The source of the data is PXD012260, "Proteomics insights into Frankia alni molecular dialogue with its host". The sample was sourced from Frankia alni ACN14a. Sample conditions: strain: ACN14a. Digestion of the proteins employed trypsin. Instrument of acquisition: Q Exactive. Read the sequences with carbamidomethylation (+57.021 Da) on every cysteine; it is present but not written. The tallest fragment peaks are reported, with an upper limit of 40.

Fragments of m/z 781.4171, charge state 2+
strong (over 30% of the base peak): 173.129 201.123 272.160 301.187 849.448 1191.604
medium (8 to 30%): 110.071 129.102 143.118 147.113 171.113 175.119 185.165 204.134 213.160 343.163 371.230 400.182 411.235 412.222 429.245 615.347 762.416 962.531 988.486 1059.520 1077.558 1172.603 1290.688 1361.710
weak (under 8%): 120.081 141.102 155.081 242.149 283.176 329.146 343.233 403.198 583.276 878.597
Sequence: TVAVNDLSFSVQPGK
Conf.: 99%
Alternative assignments: none found
Modified residues: none; Chemical formula: C69H112N18O23; Explained intensity: 83%; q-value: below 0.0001; Source protein: ABC transporter ATP-binding subunit (FRAAL6619, Q0RBE4); Protein positions: 14-28; Order taken from the database: T1-V2, S10-V11
Matched peaks:
Imm-F	120.081
y1-H2O	129.102
internal VA-CO	143.118
y1	147.113
internal PG	155.081
internal VA	171.113
a2	173.129
b2	201.123
y2	204.134
b3	272.160
y3-H2O	283.176
y3	301.187
internal VND	329.146
internal NDL	343.163
a4	343.233
b4	371.230
internal AVND	400.182
y4-H2O	411.235
y4-NH3	412.222
y4	429.245
b6-NH3	583.276
y6	615.347
y7	762.416
y8	849.448
y9	962.531
y10	1077.558
y11	1191.604
y13	1361.710